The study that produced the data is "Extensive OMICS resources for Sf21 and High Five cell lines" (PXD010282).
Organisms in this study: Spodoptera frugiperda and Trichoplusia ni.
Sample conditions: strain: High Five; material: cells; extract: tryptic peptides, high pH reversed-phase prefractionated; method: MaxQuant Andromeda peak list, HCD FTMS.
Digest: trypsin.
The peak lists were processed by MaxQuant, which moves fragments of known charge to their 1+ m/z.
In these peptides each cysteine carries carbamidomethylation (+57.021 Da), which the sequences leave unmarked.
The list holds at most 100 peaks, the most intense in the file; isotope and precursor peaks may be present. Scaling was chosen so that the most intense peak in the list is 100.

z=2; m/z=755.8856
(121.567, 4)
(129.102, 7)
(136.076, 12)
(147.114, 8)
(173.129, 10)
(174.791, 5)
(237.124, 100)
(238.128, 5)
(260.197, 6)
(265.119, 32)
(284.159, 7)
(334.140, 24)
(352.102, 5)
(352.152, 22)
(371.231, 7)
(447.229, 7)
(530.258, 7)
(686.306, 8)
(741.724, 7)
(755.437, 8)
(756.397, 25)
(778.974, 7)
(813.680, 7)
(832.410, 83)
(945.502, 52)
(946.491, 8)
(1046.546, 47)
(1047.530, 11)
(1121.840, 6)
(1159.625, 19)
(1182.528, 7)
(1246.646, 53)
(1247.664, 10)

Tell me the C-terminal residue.
The residue is lysine (K).

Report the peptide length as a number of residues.
Length: 13 residues.

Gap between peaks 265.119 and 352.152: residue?
Subtraction gives 87.033, which matches the residue mass of serine (S) (87.032).

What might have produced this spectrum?
  TYSLTLGQEEEIK | confident, 99%

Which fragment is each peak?
y1-18	129.102
imm Y	136.076
y1	147.114
a2	237.124
a2 M+1	238.128
y2	260.197
b2	265.119
b3-18	334.140
b3	352.152
y3-18	371.231
b4-18	447.229
y7	832.410
y8	945.502
y9	1046.546
y10	1159.625
y11	1246.646

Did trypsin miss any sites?
No missed cleavages.

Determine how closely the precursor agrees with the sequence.
Calculated m/z: 755.8854; error: +0.3 ppm.

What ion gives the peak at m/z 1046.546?
m/z 1046.546 corresponds to y9, i.e. the last 9 residues (TLGQEEEIK), charge 1+.